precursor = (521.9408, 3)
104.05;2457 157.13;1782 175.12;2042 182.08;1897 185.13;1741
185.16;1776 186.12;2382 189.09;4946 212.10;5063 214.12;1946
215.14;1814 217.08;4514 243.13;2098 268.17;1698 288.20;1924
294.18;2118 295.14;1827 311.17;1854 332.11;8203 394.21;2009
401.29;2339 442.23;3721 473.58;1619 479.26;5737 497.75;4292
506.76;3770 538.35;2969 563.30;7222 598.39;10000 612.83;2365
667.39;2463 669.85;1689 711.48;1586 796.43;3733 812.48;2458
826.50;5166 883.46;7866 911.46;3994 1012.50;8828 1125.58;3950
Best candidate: AGPNVIESEEHILR
Posterior probability: 0.99
Elemental formula: C67H110N20O23 | Theoretical neutral mass: 1562.8053 Da | Matched intensity: 64% | Cleavages seen: 12 of 13 | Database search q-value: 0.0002 | Peptide ends: one end was not made by the enzyme | Residues the ladder does not order: A1-G2
Peaks accounted for:
104.05;2457[n/a] 157.13;1782[n/a] 175.12;2042[y1] 182.08;1897[n/a] 185.13;1741[n/a]
185.16;1776[n/a] 186.12;2382[int(NV-28)] 189.09;4946[int(ES-28)] 212.10;5063[int(PN)] 214.12;1946[int(NV)]
215.14;1814[int(IE-28)] 217.08;4514[int(ES)] 243.13;2098[int(IE)] 268.17;1698[n/a] 288.20;1924[y2]
294.18;2118[n/a] 295.14;1827[n/a] 311.17;1854[int(PNV)] 332.11;8203[n/a] 394.21;2009[n/a]
401.29;2339[y3] 442.23;3721[y7^2] 473.58;1619[n/a] 479.26;5737[y12^3] 497.75;4292[y8-18^2]
506.76;3770[y8^2] 538.35;2969[y4] 563.30;7222[y9^2] 598.39;10000[n/a] 612.83;2365[y10^2]
667.39;2463[y5] 669.85;1689[y11^2] 711.48;1586[n/a] 796.43;3733[y6] 812.48;2458[n/a]
826.50;5166[n/a] 883.46;7866[y7] 911.46;3994[n/a] 1012.50;8828[y8] 1125.58;3950[y9]

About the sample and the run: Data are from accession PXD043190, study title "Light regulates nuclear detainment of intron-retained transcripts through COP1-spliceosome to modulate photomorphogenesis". The sample comes from Arabidopsis thaliana. Immunoprecipitation of tagged DCS proteins, on-bead Lys-C/trypsin digestion, StageTip cleanup; Easy-nLC 1200 with a 35 cm C18 column, 75 min gradient; Orbitrap Eclipse DDA with HCD fragmentation and ion-trap MS2. Sample details: genotype: DCS2 overexpression (YFP tag); treatment: immunoprecipitation bait DCS2 (YFP tag). Peptides were produced with trypsin as the protease. For these spectra the fragmentation method was HCD.